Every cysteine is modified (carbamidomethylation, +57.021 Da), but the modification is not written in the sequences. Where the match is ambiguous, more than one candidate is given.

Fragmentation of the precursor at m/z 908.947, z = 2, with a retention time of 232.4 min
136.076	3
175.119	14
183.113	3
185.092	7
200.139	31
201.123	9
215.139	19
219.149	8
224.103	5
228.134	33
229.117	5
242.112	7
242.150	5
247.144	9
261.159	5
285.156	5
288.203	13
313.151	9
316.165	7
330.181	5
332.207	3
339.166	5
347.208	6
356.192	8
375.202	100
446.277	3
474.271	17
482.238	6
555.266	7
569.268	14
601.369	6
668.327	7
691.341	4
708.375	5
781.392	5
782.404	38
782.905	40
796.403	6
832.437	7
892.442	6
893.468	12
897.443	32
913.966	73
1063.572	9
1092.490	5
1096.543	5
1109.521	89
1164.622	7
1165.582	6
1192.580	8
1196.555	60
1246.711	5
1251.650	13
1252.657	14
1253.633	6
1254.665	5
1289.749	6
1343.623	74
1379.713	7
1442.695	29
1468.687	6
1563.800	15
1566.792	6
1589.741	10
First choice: NLFVFSPDTGAVSGSYR (99%)
Chemical formula: C82H121N21O26
Monoisotopic mass: 1815.8792 Da
Bonds covered: 10 of 16
Organism: Homo sapiens
Precursor neutral mass: 1815.879 Da
Fragment assignments: y1 175.119, y4 482.238, y5 569.268, y8 796.403, y9 897.443, y11 1109.521, y11(2+) 555.266, y12 1196.555, y13 1343.623, y14 1442.695, b2 228.134, b3 375.202, b4 474.271, b6 708.375, y11-NH3 1092.490, b6-NH3 691.341, a2 200.139, a3 347.208, a4 446.277, int. SP 185.092, int. FV-CO 219.149, int. FV 247.144, int. LF 261.159, immonium Y 136.076

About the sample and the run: The sample was obtained from Homo sapiens. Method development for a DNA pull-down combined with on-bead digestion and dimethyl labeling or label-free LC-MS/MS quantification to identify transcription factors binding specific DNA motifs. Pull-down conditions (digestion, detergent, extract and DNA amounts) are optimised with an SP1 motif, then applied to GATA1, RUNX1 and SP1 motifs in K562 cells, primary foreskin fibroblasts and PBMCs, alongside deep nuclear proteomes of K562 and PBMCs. The sample: material: peripheral blood mononuclear cell nuclear extract; treatment: none (nuclear proteome); extract: nuclear extract, FASP digest; method: label-free, SAX fractionation; fraction: SAX pH 8. Fragmentation was done with HCD.